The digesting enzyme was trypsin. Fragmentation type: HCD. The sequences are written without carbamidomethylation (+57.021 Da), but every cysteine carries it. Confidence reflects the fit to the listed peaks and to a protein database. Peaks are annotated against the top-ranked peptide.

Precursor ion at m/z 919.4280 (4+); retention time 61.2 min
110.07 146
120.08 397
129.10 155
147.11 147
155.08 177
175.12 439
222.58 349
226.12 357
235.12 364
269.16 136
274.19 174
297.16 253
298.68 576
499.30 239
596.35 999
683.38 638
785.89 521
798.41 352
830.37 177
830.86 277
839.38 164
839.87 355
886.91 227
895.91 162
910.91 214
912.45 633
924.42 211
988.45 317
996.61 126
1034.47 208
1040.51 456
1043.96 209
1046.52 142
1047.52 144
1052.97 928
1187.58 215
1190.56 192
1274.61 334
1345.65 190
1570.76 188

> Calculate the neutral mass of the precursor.
Computed: 3673.683 Da. Method: (m/z − 1.00728) × 4.

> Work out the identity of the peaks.
110.07,imm H
120.08,imm F
155.08,PG internal
175.12,y1
226.12,PQ internal
235.12,b2
274.19,y2
297.16,PGAA internal
298.68,y5^2
499.30,y4
596.35,y5
683.38,y6
785.89,y15^2
798.41,y7
830.37,b15-H2O^2
830.86,b15-H2O^2 iso1
839.38,b15^2
886.91,b16-H2O^2
895.91,b16^2
912.45,y8
924.42,b17^2
988.45,b18^2
1034.47,b9
1040.51,y9
1043.96,b19-H2O^2
1052.97,b19^2
1187.58,y10
1274.61,y11
1345.65,y12
1570.76,y15

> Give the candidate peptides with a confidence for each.
HPPLYSDHSPLCADSLGQEPGAASFQNDSPPQVR
Conf.: 99%